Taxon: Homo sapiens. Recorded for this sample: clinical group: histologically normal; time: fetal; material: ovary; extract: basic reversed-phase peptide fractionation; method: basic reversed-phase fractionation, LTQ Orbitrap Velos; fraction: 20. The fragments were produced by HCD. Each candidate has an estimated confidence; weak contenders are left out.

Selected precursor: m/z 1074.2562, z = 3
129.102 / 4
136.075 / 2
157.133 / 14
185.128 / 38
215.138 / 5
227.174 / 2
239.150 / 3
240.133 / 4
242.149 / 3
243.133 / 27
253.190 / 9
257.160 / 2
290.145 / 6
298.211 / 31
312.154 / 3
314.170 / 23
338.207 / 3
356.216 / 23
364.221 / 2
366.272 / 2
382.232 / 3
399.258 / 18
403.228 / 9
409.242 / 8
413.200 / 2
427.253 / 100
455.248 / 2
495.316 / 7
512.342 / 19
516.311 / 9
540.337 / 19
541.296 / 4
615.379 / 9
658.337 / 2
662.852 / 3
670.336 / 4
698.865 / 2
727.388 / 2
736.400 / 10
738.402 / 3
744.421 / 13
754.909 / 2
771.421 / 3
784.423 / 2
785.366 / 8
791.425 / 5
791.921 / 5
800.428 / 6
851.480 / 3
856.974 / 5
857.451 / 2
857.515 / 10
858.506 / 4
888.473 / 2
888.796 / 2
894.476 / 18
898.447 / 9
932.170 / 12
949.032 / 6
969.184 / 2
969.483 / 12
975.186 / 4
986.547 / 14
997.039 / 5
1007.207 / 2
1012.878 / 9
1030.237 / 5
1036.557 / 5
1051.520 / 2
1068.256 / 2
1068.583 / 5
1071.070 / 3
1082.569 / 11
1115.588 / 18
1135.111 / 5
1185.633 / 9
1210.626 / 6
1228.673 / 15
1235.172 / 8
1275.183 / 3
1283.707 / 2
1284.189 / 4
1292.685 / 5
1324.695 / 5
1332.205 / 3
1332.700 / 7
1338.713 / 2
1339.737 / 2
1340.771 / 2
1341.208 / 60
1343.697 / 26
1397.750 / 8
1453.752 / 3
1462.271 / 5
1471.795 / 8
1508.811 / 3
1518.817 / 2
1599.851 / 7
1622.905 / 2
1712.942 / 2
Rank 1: LALELPDVTKEDLAIQKDLEELEVILRD, probability 99%
Elemental formula: C143H242N34O49
Calculated monoisotopic mass: 3219.7490 Da
Share of listed intensity explained: 80%
Protein match: Regulator of microtubule dynamics protein 3 (RMDN3, Q96TC7)
Location: 443-470
Organism: Homo sapiens
Precursor neutral mass: 3219.747 Da
Ions assigned: a2+ (157.133); b2+ (185.128); int(LE-CO) (215.138); int(IL) (227.174); int(IQ) (242.149); int(LE) (243.133); int(QK) (257.160); y2+ (290.145); b3+ (298.211); int(PDV) (312.154); int(ALE) (314.170); int(LEL-H2O) (338.207); int(LEL) (356.216); a4+ (399.258); y3+ (403.228); b4-H2O+ (409.242); int(PDVT) (413.200); b4+ (427.253); a5+ (512.342); y4+ (516.311); b5+ (540.337); int(PDVTK) (541.296); y5+ (615.379); b12++ (662.852); int(PDVTKE) (670.336); y6-NH3+ (727.388); y12++ (736.400); y6+ (744.421); b14++ (754.909); y13-H2O++ (791.425); y13-NH3++ (791.921); y13++ (800.428); b8+ (851.480); y14++ (856.974); y16++ (949.032); y25+++ (975.186); y8+ (986.547); b18++ (997.039); y26+++ (1012.878); y27+++ (1036.557); precursor-H2O+++ (1068.256); precursor-NH3+++ (1068.583); y18++ (1071.070); y9+ (1115.588); y19++ (1135.111); y20++ (1185.633); y10+ (1228.673); y21++ (1235.172); y22++ (1292.685); b12+ (1324.695); y23-H2O++ (1332.205); y23-NH3++ (1332.700); y23++ (1341.208); y11+ (1343.697); y24++ (1397.750); y25-NH3++ (1453.752); y25++ (1462.271); y12+ (1471.795); b14+ (1508.811); y26++ (1518.817); y13+ (1599.851); y14+ (1712.942)